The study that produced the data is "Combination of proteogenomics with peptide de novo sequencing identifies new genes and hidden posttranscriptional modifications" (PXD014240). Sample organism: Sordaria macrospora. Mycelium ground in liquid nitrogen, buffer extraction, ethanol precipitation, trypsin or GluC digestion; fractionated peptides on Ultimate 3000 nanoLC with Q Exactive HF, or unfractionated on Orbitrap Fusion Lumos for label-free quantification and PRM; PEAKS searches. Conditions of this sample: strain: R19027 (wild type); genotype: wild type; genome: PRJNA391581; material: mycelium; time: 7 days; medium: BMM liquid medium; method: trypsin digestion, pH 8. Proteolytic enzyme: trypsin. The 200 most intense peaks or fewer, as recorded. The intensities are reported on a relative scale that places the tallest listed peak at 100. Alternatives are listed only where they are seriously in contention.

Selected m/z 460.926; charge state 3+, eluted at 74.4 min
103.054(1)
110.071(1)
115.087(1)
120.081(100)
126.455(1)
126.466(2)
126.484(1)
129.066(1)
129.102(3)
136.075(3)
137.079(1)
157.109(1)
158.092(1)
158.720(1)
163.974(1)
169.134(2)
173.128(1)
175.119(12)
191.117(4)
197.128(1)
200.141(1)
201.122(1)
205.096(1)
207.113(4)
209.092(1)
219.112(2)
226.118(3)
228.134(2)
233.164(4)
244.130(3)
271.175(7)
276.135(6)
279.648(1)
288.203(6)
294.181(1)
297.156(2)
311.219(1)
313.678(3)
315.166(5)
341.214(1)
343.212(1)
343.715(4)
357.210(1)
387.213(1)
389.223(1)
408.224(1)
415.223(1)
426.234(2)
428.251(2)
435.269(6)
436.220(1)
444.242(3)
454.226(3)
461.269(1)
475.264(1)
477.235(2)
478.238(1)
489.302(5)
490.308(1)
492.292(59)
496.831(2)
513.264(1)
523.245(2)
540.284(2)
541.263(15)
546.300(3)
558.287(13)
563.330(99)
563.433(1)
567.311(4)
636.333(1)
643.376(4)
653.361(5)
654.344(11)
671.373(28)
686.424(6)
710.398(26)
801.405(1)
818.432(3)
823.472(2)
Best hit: DKSINLFAGFLR, probability 99%
Cleavages seen: 9 of 11 | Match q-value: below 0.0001 | Observed mass: 1379.756 Da | Residues whose order the peaks leave open: D1-K2, S3-I4
Fragment matches:
120.081 → imm(F)
563.330 → y5
492.292 → y4
671.373 → b6
710.398 → y6
541.263 → b5-NH3
558.287 → b5
175.119 → y1
654.344 → b6-NH3
271.175 → y2-NH3
276.135 → internal FAG
288.203 → y2
435.269 → y3
653.361 → b6-H2O
315.166 → internal SIN
191.117 → internal FA-CO
643.376 → a6
818.432 → b7
226.118 → b2-H2O
444.242 → b4
546.300 → y5-NH3
244.130 → b2
219.112 → internal FA
426.234 → b4-H2O
228.134 → internal IN
297.156 → internal SIN-H2O
428.251 → internal SINL
158.092 → y1-NH3
173.128 → internal SI-CO
475.264 → y4-NH3
801.405 → b7-NH3
200.141 → internal IN-CO
279.648 → b5++
205.096 → internal GF
201.122 → internal SI
129.066 → internal AG
157.109 → y1-H2O